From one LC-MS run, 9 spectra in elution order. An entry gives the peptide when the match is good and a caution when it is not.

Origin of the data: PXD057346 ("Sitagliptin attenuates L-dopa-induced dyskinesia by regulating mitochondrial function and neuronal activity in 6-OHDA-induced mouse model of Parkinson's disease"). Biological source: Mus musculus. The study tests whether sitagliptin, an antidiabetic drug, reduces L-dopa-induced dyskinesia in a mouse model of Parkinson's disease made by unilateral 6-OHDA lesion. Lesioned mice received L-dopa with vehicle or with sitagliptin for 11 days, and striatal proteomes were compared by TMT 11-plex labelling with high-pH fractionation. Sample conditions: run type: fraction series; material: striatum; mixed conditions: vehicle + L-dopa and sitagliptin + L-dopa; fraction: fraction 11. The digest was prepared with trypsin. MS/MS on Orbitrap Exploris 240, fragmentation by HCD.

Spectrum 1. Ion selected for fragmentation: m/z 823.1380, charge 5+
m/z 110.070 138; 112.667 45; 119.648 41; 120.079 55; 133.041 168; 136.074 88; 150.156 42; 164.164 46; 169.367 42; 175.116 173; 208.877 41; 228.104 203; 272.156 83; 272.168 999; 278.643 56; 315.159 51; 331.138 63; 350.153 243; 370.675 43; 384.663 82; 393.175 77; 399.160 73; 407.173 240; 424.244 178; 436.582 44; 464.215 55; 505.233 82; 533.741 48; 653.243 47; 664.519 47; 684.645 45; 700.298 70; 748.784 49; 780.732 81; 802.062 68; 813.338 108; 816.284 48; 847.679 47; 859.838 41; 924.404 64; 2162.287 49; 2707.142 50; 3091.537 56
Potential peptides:
1. [TMT6plex]-GHC[Carbamidomethyl]DNLTGLC[Carbamidomethyl]FC[Carbamidomethyl]QDHTEGAHC[Carbamidomethyl]QIC[Carbamidomethyl]SPGYYGDPR (60%)
Annotation: y1 = 175.116; y2 = 272.168; y8 = 924.404; b2 = 424.244; b4++ = 350.153; b5 = 813.338; b5++ = 407.173; b7-H2O++ = 505.233; b8-H2O++ = 533.741; internal LTG = 272.156; internal GLC[Carbamidomethyl] = 331.138; internal PGYYGD = 653.243; Imm-H = 110.070; Imm-F = 120.079; Imm-C(cam) = 133.041; Imm-Y = 136.074

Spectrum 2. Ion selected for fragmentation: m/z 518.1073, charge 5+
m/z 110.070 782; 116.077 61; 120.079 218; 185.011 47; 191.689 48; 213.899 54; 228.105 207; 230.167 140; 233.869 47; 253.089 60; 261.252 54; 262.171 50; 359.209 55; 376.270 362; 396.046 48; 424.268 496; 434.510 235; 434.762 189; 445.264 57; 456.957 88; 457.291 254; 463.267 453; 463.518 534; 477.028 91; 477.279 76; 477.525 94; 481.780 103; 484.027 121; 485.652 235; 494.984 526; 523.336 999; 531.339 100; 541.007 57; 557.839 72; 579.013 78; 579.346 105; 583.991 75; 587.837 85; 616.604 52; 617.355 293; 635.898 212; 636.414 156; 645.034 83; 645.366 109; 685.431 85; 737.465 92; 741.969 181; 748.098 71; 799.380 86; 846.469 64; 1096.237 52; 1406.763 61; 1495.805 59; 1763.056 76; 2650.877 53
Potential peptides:
1. [TMT6plex]-NK[TMT6plex]K[TMT6plex]PDVLHDDTIFK[TMT6plex] (99%)
Annotation: y1 = 376.270; y2 = 523.336; y2++ = 262.171; y3 = 636.414; y4 = 737.465; b5++ = 635.898; b5+++ = 424.268; b6++ = 685.431; b6+++ = 457.291; b7++ = 741.969; b7+++ = 494.984; b9+++ = 579.013; b10+++ = 617.355; internal HD = 253.089; Imm-H = 110.070; Imm-F = 120.079; intact tag = 230.167; b9+++ 13C = 579.346

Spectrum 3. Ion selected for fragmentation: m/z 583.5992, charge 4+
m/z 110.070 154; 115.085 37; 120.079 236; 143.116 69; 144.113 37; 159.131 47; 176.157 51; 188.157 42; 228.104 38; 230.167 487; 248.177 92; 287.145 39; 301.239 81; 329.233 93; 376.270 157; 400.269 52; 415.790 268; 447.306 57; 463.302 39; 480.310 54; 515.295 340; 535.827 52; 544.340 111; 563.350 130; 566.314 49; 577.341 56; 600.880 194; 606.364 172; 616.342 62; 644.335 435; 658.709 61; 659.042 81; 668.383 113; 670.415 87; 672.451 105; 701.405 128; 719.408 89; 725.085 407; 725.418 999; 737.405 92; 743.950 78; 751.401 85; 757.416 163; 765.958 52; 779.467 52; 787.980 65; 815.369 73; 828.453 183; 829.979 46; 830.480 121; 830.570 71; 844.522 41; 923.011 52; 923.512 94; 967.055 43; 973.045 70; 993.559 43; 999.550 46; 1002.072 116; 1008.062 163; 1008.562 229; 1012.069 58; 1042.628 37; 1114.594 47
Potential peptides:
1. [TMT6plex]-VADEIAFRLQEPK[TMT6plex]K[TMT6plex] (99%)
Annotation: y1 = 376.270; y3 = 830.570; y3++ = 415.790; y4++ = 480.310; y5++ = 544.340; y6++ = 600.880; y9++ = 787.980; y10++ = 844.522; y10+++ = 563.350; y11+++ = 606.364; y13++ = 1002.072; y13+++ = 668.383; b1 = 329.233; b2 = 400.269; b3 = 515.295; b4 = 644.335; b5 = 757.416; b6 = 828.453; b8++ = 566.314; b11++ = 751.401; y5-NH3++ = 535.827; y7-NH3++ = 670.415; y8-NH3++ = 743.950; y9-NH3++ = 779.467; y13-NH3++ = 993.559; b8-NH3 = 1114.594; a1 = 301.239; a4 = 616.342; Imm-F = 120.079; intact tag = 230.167

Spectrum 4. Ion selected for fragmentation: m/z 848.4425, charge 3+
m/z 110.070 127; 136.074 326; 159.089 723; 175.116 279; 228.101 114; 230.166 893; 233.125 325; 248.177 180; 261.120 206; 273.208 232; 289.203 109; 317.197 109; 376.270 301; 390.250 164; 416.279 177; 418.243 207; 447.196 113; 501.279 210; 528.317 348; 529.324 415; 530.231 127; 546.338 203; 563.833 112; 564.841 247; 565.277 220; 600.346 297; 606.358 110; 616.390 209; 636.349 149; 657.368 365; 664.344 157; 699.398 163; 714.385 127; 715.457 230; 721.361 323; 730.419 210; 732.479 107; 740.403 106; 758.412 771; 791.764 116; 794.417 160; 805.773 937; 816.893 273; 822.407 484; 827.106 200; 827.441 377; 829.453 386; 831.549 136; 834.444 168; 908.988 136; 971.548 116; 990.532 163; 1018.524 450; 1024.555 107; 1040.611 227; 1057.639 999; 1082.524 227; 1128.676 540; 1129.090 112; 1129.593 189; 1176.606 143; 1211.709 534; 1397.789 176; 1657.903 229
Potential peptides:
1. [TMT6plex]-STM[Oxidation]VGTPYWM[Oxidation]APEVVTRK[TMT6plex] (99%)
Annotation: y1 = 376.270; y4 = 732.479; y5 = 831.549; y5++ = 416.279; y7 = 1057.639; y7++ = 529.324; y8 = 1128.676; y8++ = 564.841; b1 = 317.197; b2 = 418.243; b3 = 565.277; b4 = 664.344; b5 = 721.361; b6 = 822.407; b8 = 1082.524; y3-NH3 = 616.390; y4-NH3 = 715.457; y7-NH3 = 1040.611; y9-CH4SO = 1211.709; y10-CH4SO = 1397.789; y12-CH4SO = 1657.903; b3-CH4SO = 501.279; b4-CH4SO = 600.346; b5-CH4SO = 657.368; b6-CH4SO = 758.412; b8-CH4SO = 1018.524; a1 = 289.203; a2 = 390.250; a4 = 636.349; a6 = 794.417; parent-CH4SO+++ = 827.106; internal PYW = 447.196; Imm-Y = 136.074; Imm-W = 159.089; intact tag = 230.166; parent-CH4SO+++ 13C = 827.441

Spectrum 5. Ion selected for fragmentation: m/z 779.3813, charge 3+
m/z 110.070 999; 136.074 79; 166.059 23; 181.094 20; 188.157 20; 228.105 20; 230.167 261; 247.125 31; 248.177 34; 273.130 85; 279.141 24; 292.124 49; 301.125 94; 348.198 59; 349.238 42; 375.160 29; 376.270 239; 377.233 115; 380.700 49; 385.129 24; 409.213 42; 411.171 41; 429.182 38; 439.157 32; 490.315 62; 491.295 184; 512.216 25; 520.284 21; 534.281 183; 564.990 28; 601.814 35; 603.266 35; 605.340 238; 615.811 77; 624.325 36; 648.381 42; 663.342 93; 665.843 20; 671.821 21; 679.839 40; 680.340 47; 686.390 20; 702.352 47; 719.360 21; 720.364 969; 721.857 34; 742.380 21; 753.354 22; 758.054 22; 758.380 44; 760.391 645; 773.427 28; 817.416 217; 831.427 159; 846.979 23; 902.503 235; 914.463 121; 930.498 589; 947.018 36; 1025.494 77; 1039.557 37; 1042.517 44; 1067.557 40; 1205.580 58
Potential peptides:
1. [TMT6plex]-FIDDPIHYQM[Oxidation]APGDDK[TMT6plex] (99%)
Annotation: y1 = 376.270; y2 = 491.295; y4 = 663.342; y5 = 760.391; y5++ = 380.700; y6 = 831.427; b1 = 377.233; b2 = 490.315; b3 = 605.340; b4 = 720.364; b5 = 817.416; b6 = 930.498; b7 = 1067.557; b7++ = 534.281; b8++ = 615.811; b9++ = 679.839; b10++ = 753.354; y5-H2O = 742.380; y7-CH4SO = 914.463; y8-CH4SO = 1042.517; y9-CH4SO = 1205.580; b4-H2O = 702.352; a1 = 349.238; a6 = 902.503; a7 = 1039.557; internal HY-CO = 273.130; internal YQ = 292.124; internal HY = 301.125; internal PIH = 348.198; internal PGDD = 385.129; internal HYQ = 429.182; internal YQM[Oxidation] = 439.157; Imm-H = 110.070; Imm-Y = 136.074; intact tag = 230.167; b9++ 13C = 680.340

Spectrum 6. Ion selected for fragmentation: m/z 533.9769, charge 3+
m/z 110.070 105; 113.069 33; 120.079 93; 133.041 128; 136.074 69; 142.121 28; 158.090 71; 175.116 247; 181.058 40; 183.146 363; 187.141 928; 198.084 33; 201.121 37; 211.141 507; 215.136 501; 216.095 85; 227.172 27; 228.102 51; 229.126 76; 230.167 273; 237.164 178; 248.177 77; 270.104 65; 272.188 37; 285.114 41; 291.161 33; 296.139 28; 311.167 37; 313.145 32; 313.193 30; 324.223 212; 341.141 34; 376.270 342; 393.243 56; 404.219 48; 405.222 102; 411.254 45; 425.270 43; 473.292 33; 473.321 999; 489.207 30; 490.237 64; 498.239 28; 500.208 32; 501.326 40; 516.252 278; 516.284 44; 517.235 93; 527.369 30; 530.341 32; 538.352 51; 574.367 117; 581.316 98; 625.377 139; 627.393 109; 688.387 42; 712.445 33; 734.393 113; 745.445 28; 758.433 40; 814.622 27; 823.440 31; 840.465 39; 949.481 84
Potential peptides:
1. [TMT6plex]-LGTPTEPTTPK[TMT6plex] (90%)
Annotation: y1 = 376.270; y2 = 473.321; y2++ = 237.164; y3 = 574.367; intact tag = 230.167

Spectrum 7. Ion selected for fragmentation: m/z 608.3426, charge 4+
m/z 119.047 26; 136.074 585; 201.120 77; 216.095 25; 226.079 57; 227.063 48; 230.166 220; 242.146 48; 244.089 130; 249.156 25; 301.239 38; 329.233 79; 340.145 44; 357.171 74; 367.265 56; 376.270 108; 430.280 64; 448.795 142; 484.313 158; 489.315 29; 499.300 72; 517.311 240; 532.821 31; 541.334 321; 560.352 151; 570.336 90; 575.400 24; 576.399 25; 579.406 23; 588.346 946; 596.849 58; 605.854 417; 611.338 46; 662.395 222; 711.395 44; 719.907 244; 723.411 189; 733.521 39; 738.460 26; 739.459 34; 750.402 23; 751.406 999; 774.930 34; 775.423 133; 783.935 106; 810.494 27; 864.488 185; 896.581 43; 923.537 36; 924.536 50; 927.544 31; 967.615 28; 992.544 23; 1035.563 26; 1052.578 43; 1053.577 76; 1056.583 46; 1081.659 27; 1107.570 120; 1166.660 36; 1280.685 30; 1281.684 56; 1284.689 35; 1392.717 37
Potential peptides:
1. [TMT6plex]-VTSAYLQDIENAYK[TMT6plex]K[TMT6plex] (99%)
Annotation: y1 = 376.270; y2 = 733.521; y2++ = 367.265; y3 = 896.581; y3++ = 448.795; y4 = 967.615; y4++ = 484.313; y5 = 1081.659; y5++ = 541.334; y6++ = 605.854; y7++ = 662.395; y8++ = 719.907; y9++ = 783.935; b1 = 329.233; b2 = 430.280; b3 = 517.311; b4 = 588.346; b5 = 751.406; b6 = 864.488; b7 = 992.544; b8 = 1107.570; y5-NH3++ = 532.821; y6-H2O++ = 596.849; y8-NH3++ = 711.395; y9-H2O++ = 774.930; y9-NH3++ = 775.423; b3-H2O = 499.300; b4-H2O = 570.336; a1 = 301.239; a3 = 489.315; a4 = 560.352; a5 = 723.411; internal QD-CO = 216.095; internal LQ = 242.146; internal QD = 244.089; internal LQD = 357.171; Imm-Y = 136.074; intact tag = 230.166

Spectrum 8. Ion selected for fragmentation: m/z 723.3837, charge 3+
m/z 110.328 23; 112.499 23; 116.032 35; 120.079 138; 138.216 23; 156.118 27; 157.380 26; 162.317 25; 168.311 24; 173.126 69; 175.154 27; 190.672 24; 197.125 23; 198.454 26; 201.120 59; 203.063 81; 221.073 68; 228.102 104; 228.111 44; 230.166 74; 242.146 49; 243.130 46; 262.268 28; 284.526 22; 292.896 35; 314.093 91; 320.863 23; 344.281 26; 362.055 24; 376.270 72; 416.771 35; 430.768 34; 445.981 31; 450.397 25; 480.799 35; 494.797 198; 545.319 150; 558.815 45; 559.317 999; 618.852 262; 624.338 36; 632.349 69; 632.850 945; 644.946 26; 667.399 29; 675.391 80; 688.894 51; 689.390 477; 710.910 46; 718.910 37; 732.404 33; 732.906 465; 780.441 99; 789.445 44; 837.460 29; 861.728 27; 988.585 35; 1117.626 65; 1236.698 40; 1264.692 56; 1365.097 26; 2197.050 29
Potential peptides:
1. [TMT6plex]-K[TMT6plex]C[Carbamidomethyl]IQEFISLQLEDS (99%)
Annotation: y2 = 221.073; b3++ = 430.768; b4 = 988.585; b4++ = 494.797; b5 = 1117.626; b5++ = 559.317; b6 = 1264.692; b6++ = 632.850; b7++ = 689.390; b8++ = 732.906; b9++ = 789.445; y2-H2O = 203.063; b6-NH3++ = 624.338; b9-H2O++ = 780.441; a6 = 1236.698; internal IS-CO = 173.126; internal IS = 201.120; internal IQ = 242.146; internal LE = 243.130; Imm-F = 120.079; intact tag = 230.166

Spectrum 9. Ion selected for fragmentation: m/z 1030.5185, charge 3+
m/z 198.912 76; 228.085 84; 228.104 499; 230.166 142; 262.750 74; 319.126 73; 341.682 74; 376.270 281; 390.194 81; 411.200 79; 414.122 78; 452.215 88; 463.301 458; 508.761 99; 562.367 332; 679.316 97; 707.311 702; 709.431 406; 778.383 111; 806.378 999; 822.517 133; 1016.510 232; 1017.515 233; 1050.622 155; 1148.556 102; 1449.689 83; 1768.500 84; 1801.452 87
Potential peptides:
1. [TMT6plex]-C[Carbamidomethyl]STEVPLMC[Carbamidomethyl]VNYDQLDLLFVSK[TMT6plex] (90%)
Annotation: y1 = 376.270; y2 = 463.301; y3 = 562.367; y4 = 709.431; y5 = 822.517; y7 = 1050.622; b1 = 390.194; b4 = 707.311; b5 = 806.378; b7 = 1016.510; a4 = 679.316; a5 = 778.383; intact tag = 230.166; b7 13C = 1017.515